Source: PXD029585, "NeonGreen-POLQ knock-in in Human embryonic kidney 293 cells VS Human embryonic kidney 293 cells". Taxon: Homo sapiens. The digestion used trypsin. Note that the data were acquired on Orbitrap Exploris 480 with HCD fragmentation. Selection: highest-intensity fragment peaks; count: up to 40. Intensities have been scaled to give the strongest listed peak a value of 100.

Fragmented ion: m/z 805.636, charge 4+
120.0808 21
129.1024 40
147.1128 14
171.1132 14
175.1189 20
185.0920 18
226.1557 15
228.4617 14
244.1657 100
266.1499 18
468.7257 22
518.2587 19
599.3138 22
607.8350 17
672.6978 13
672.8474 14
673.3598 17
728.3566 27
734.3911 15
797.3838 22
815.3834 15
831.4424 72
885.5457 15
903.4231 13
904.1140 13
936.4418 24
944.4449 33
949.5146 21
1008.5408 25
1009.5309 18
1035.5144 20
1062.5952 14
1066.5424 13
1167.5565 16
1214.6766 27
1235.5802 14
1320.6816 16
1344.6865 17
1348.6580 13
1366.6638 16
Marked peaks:
- 120.0808: immonium F
- 175.1189: y1
- 672.6978: y17^3+
- 831.4424: y13^2+
- 903.4231: y23^3+
- 1008.5408: y17^2+
Interpretation: VDPSLMEDSDDGPSLPTKQNEEFRPFIR
Confidence: 60%
Measured neutral mass: 3218.515 Da